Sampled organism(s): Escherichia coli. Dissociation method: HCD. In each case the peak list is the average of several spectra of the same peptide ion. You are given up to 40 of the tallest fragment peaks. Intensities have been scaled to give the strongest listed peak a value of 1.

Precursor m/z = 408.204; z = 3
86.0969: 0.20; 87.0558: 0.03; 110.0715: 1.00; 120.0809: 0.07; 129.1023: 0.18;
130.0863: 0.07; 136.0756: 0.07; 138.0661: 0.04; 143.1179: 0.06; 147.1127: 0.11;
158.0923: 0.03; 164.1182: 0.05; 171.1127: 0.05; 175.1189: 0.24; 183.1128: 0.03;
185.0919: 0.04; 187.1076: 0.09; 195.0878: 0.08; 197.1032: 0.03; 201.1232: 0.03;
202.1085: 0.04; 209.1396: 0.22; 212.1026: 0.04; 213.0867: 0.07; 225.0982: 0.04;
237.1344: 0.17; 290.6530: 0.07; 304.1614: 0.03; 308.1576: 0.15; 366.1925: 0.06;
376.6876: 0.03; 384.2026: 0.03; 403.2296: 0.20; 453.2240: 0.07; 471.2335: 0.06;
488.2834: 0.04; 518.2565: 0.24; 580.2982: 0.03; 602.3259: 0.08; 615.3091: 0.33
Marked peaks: y1+ at 175.1189; y2+ at 304.1614; y3+ at 403.2296; y4+ at 518.2565; y5+ at 615.3091; y5++ at 308.1576; y6++ at 376.6876; b2+ at 237.1344; b3+ at 384.2026; b4+ at 471.2335; y1-NH3+ at 158.0923; b3-H2O+ at 366.1925; b4-H2O+ at 453.2240; a2+ at 209.1396; int. PD-CO at 185.0919; int. SH-CO at 197.1032; int. PD at 213.0867; int. SH at 225.0982; imm H at 110.0715; imm F at 120.0809
Putative peptide: HVFSHPDVER
Match confidence: 0.99
Close rivals: none
Chemical formula: C54H79N17O16; Share of listed intensity explained: 69%; Protein: Deoxyguanosinetriphosphate triphosphohydrolase (dgt, P15723); Protein positions: 389-398; Stretches of unproven order: H1-V2